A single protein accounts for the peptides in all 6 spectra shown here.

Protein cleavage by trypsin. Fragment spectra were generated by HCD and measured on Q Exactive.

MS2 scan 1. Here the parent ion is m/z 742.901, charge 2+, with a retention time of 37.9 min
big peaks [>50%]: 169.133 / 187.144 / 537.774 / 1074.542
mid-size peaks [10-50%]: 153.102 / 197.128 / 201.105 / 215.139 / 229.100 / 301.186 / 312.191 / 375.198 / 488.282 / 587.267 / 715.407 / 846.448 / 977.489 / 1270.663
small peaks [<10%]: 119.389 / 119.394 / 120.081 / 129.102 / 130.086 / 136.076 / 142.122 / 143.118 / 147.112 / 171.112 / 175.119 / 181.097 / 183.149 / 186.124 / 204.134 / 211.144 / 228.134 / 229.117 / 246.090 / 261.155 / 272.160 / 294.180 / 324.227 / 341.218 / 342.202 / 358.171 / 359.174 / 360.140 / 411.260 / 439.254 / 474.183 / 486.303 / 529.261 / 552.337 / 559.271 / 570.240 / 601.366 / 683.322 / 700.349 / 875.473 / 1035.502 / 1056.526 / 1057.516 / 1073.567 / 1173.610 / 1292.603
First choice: TLPVPMMNIINGGK
Certainty: confident, 99%
Other possibilities: none
Assigned peaks: y1 +K 147.112, y2 +G 204.134, y3 +G 261.155, y4 +N 375.198, y5 +I 488.282, y6 +I 601.366, y7 +N 715.407, y8 +M 846.448, y9 +M 977.489, y10 +P 1074.542, y10^2 537.774, y11 +V 1173.610, y12 +P 1270.663, b2 +TL 215.139, b3 +P 312.191, b4 +V 411.260, y1-H2O 129.102, y1-NH3 130.086, y2-H2O 186.124, y4-NH3 358.171, y10-NH3 1057.516, y10-NH3^2 529.261, b2-H2O 197.128, b3-H2O 294.180, a2 187.144, int LP-CO 183.149, int PM-CO 201.105, int LP 211.144, int NI 228.134, int PM 229.100, int MN 246.090, int NII 341.218, int MNI 359.174, int PMM 360.140, int PMMN 474.183, int PMMNI 587.267, int PMMNII 700.349

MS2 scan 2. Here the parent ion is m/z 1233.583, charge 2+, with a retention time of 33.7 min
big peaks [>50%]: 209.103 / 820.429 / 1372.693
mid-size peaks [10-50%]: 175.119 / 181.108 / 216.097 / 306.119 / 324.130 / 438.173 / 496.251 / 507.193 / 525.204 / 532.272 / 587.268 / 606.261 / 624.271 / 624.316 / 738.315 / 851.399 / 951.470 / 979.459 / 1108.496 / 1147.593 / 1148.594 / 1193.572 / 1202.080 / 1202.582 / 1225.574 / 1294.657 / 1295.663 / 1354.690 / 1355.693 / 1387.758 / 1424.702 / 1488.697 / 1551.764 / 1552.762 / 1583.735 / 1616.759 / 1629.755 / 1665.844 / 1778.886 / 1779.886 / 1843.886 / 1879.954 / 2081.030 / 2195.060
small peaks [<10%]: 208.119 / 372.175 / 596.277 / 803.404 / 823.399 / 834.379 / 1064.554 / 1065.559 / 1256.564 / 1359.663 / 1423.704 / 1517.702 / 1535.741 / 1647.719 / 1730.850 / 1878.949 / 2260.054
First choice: HADNSVNIQEFM(+15.99)IMPVGASSFR
Certainty: confident, 99%
Other possibilities: none
Assigned peaks: y1 +R 175.119, y4 +SSF 496.251, y8 820.429, y9 +M 951.470, y10 +I 1064.554, b2 +HA 209.103, b3 +D 324.130, b4 +N 438.173, b5 +S 525.204, b6 +V 624.271, b7 +N 738.315, b8 +I 851.399, b9 +Q 979.459, b10 +E 1108.496, y8-NH3 803.404, y11-CH4SO 1147.593, y11-H2O 1193.572, y12-CH4SO 1294.657, y13-CH4SO 1423.704, y14-CH4SO 1551.764, y16-CH4SO 1778.886, b3-H2O 306.119, b5-H2O 507.193, b6-H2O 606.261, b8-NH3 834.379, a2 181.108, a6 596.277, a8 823.399, int GAS 216.097, y10 isotope 1065.559, y11-CH4SO isotope 1148.594, y12-CH4SO isotope 1295.663, y13-CH4SO isotope 1424.702, y14-CH4SO isotope 1552.762

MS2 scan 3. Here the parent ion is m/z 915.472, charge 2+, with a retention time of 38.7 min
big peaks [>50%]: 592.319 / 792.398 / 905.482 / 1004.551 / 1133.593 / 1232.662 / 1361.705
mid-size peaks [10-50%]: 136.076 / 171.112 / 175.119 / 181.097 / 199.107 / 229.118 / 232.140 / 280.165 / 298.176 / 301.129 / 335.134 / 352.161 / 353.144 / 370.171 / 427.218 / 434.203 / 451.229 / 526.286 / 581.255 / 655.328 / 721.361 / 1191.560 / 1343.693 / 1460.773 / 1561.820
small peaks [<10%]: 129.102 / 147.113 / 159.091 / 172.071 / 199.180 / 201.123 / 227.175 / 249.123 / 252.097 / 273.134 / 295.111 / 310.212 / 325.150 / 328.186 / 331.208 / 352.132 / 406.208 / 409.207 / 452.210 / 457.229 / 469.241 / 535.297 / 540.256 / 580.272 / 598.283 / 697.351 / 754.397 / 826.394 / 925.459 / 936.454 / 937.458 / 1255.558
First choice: GNPTVEVEVIAEGGFVGR
Certainty: confident, 99%
Other possibilities: none
Assigned peaks: y1 +R 175.119, y2 +G 232.140, y3 +V 331.208, y5 +GF 535.297, y6 +G 592.319, y7 +E 721.361, y8 +A 792.398, y9 +I 905.482, y10 +V 1004.551, y11 +E 1133.593, y12 +V 1232.662, y13 +E 1361.705, y14 +V 1460.773, y15 +T 1561.820, b2 +GN 172.071, b4 +PT 370.171, b5 +V 469.241, b6 +E 598.283, b7 +V 697.351, b8 +E 826.394, b9 +V 925.459, y13-H2O 1343.693, b3-NH3 252.097, b4-H2O 352.161, b4-NH3 353.144, b5-H2O 451.229, b5-NH3 452.210, b6-H2O 580.272, b6-NH3 581.255, int PT-CO 171.112, int PT-H2O 181.097, int PT 199.107, int TV 201.123, int VE 229.118, int PTV-H2O 280.165, int PTV 298.176, int VEV 328.186, int PTVE 427.218, int VEVE 457.229, int PTVEV 526.286, int PTVEVE 655.328

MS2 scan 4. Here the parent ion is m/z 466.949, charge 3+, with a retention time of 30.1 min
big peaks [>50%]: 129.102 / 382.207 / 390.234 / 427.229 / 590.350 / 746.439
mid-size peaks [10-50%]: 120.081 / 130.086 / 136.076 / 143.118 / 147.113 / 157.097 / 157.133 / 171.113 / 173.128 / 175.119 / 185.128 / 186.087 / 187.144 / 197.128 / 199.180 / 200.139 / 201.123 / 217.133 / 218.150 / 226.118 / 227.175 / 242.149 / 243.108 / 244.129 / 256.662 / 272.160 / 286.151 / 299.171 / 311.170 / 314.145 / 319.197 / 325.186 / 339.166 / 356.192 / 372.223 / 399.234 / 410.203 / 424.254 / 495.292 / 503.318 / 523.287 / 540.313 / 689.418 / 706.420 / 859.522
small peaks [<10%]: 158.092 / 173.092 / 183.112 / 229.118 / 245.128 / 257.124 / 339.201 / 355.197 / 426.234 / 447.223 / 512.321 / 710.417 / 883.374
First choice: LGANAILGVSLATAK
Certainty: confident, 99%
Other possibilities: none
Assigned peaks: y1 +K 147.113, y2 +A 218.150, y3 +T 319.197, y4 +A 390.234, y5 +L 503.318, y6 +S 590.350, y7 +V 689.418, y8 +G 746.439, y9 +L 859.522, b2 +LG 171.113, b3 +A 242.149, b4 +N 356.192, b5 +A 427.229, b6 +I 540.313, b8 +LG 710.417, y1-H2O 129.102, y1-NH3 130.086, y2-H2O 200.139, y2-NH3 201.123, y4-H2O 372.223, b4-NH3 339.166, b5-NH3 410.203, b6-NH3 523.287, a2 143.118, a5 399.234, a6 512.321, int GV 157.097, int AI-CO 157.133, int AN-CO 158.092, int AT 173.092, int AI 185.128, int AN 186.087, int IL-CO 199.180, int GVS-H2O 226.118, int IL 227.175, int GAN 243.108, int GVS 244.129, int ANA 257.124, int SLA 272.160, int NAI 299.171, int GANA 314.145

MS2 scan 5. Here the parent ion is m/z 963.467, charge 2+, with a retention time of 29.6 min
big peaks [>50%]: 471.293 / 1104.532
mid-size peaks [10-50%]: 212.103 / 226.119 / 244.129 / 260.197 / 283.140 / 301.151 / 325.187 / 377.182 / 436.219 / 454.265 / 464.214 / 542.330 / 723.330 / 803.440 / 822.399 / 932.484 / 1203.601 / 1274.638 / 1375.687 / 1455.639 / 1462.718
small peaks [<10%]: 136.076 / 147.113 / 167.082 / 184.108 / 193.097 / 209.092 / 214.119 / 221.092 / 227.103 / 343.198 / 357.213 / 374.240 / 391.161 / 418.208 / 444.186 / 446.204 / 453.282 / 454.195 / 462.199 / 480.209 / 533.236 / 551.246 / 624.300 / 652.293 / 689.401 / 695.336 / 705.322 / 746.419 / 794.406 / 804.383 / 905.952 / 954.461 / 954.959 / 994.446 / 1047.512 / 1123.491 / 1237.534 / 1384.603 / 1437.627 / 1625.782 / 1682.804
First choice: DKGYSTAVGDEGGFAPNLK
Certainty: confident, 99%
Other possibilities: none
Assigned peaks: y1 +K 147.113, y2 +L 260.197, y3 +N 374.240, y4 +P 471.293, y5 +A 542.330, y6 +F 689.401, y7 +G 746.419, y8 +G 803.440, y9 +E 932.484, y10 +D 1047.512, y11 +G 1104.532, y12 +V 1203.601, y13 +A 1274.638, y14 +T 1375.687, y15 +S 1462.718, y16 +Y 1625.782, y17 +G 1682.804, y18^2 +K 905.952, b2 +DK 244.129, b3 +G 301.151, b4 +Y 464.214, b5 +S 551.246, b6 +T 652.293, b7 +A 723.330, b8 +V 822.399, b10 +GD 994.446, b11 +E 1123.491, b13 +GG 1237.534, b14 +F 1384.603, b15 +A 1455.639, y3-NH3 357.213, y4-H2O 453.282, y4-NH3 454.265, b2-H2O 226.119, b2-NH3 227.103, b3-H2O 283.140, b4-H2O 446.204, b5-H2O 533.236, b7-H2O 705.322, b8-H2O 804.383, b15-H2O 1437.627, a4 436.219, a6 624.300, a7 695.336, a8 794.406, precursor-H2O^2 954.461, precursor-NH3^2 954.959, int PN-CO 184.108, int GY-CO 193.097, int PN 212.103, int GY 221.092, int PNL 325.187, int EGGF 391.161, imm Y 136.076

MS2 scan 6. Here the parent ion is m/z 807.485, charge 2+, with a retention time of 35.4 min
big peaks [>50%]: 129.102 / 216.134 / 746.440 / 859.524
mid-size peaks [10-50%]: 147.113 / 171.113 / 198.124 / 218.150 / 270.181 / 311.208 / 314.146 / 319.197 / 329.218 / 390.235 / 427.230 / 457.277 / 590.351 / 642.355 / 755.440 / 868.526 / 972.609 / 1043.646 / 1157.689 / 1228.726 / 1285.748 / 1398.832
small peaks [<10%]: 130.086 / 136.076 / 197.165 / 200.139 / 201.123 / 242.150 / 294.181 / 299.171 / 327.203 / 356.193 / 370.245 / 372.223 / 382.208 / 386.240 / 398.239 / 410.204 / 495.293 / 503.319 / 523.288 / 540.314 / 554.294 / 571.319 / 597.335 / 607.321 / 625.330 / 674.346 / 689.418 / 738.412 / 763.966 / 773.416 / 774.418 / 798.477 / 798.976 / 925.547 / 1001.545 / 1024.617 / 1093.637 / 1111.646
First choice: SKLGANAILGVSLATAK
Certainty: confident, 99%
Other possibilities: none
Assigned peaks: y1 +K 147.113, y2 +A 218.150, y3 +T 319.197, y4 +A 390.235, y5 +L 503.319, y6 +S 590.351, y7 +V 689.418, y8 +G 746.440, y9 +L 859.524, y10 +I 972.609, y11 +A 1043.646, y12 +N 1157.689, y13 +A 1228.726, y14 +G 1285.748, y15 +L 1398.832, y16^2 +K 763.966, b2 +SK 216.134, b3 +L 329.218, b4 +G 386.240, b5 +A 457.277, b6 +N 571.319, b7 +A 642.355, b8 +I 755.440, b9 +L 868.526, b10 +G 925.547, b11 +V 1024.617, b12 +S 1111.646, y1-H2O 129.102, y1-NH3 130.086, y2-H2O 200.139, y2-NH3 201.123, y4-H2O 372.223, b2-H2O 198.124, b3-H2O 311.208, b6-NH3 554.294, b7-NH3 625.330, b8-NH3 738.412, b12-H2O 1093.637, precursor-H2O^2 798.477, precursor-NH3^2 798.976, int LG 171.113, int LGA 242.150, int LGV 270.181, int NAI 299.171, int GANA 314.146, int LGAN 356.193, int KLGA 370.245

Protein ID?
Enolase (eno, A3DBQ5, Acetivibrio thermocellus).

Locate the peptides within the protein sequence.
GNPTVEVEVIAEGGFVGR (20-37), SKLGANAILGVSLATAK (107-123), LGANAILGVSLATAK (109-123), TLPVPMMNIINGGK (144-157), HADNSVNIQEFMIMPVGASSFR (158-179), DKGYSTAVGDEGGFAPNLK (198-216).

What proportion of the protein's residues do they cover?
21% of the protein: 90 of 433 residues.